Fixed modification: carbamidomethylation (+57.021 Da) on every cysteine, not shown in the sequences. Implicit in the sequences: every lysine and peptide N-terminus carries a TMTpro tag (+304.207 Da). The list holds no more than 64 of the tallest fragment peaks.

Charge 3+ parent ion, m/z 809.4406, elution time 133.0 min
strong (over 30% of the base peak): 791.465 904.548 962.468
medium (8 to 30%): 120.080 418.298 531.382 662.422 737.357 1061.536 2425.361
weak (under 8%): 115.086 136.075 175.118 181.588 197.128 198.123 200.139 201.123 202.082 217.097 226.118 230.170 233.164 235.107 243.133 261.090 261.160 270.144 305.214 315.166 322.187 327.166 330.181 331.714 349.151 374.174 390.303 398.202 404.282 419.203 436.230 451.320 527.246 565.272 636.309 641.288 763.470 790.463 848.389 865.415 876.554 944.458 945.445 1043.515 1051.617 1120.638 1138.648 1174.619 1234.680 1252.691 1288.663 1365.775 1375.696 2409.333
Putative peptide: IIMELFSNIVPQTAENFR (0.99)
Monoisotopic mass: 2425.3000 Da
Intensity explained: 92%
Bond coverage: 17 of 17
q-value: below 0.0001
Protein: E3 SUMO-protein ligase RanBP2 (Ranbp2, Q9ERU9)
Protein's organism: Mus musculus
Observed mass: 2425.300 Da
Identified fragments: 175.118 -> y_1, 322.187 -> y_2, 436.230 -> y_3, 565.272 -> y_4, 636.309 -> y_5, 737.357 -> y_6, 865.415 -> y_7, 962.468 -> y_8, 1061.536 -> y_9, 1174.619 -> y_10, 1288.663 -> y_11, 1375.696 -> y_12, 418.298 -> b_1, 531.382 -> b_2, 662.422 -> b_3, 791.465 -> b_4, 904.548 -> b_5, 1051.617 -> b_6, 1138.648 -> b_7, 1252.691 -> b_8, 1365.775 -> b_9, 419.203 -> y_3-NH3, 848.389 -> y_7-NH3, 944.458 -> y_8-H2O, 945.445 -> y_8-NH3, 1120.638 -> b_7-H2O, 1234.680 -> b_8-H2O, 390.303 -> a_1, 763.470 -> a_4, 876.554 -> a_5, 197.128 -> internal-VP, 198.123 -> internal-PQ-CO, 202.082 -> internal-SN, 217.097 -> internal-FS-H2O, 226.118 -> internal-PQ, 233.164 -> internal-LF-CO, 235.107 -> internal-FS, 243.133 -> internal-EL, 261.090 -> internal-ME, 261.160 -> internal-LF, 315.166 -> internal-SNI, 327.166 -> internal-PQT, 349.151 -> internal-FSN, 374.174 -> internal-IME, 398.202 -> internal-PQTA, 527.246 -> internal-PQTAE, 641.288 -> internal-PQTAEN, 120.080 -> imm F, 305.214 -> whole tag

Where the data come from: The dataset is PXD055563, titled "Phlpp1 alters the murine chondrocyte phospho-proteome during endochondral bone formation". Sampled organism(s): Mus musculus. The sample: material: chondrocytes; extract: total protein (unenriched); fraction: 06. Cleavage enzyme: trypsin. These spectra were measured on Orbitrap Fusion Lumos.